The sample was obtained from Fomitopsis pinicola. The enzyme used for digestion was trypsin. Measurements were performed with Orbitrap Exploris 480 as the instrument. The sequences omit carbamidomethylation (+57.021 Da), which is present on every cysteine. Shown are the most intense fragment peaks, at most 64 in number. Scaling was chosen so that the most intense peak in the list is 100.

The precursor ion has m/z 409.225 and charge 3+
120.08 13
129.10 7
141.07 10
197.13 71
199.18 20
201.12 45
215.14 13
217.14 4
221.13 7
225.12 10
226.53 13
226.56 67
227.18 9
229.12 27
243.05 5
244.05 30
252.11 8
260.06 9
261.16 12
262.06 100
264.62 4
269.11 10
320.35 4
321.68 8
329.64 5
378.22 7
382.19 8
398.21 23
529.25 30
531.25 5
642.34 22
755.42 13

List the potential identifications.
{"ELDLLLMHNK": "very high, 99%"}

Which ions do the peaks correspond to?
129.10 is y1-H2O+, 215.14 is a2+, 225.12 is b2-H2O+, 261.16 is y2+, 321.68 is y5++, 378.22 is y6++, 382.19 is int. LMH, 398.21 is y3+, 529.25 is y4+, 642.34 is y5+, 755.42 is y6+

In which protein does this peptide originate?
60S ribosomal protein L32 (FOMPIDRAFT_1021958, S8ELU6, Fomitopsis schrenkii), residues 79 to 88.

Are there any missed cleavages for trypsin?
Missed cleavages: none.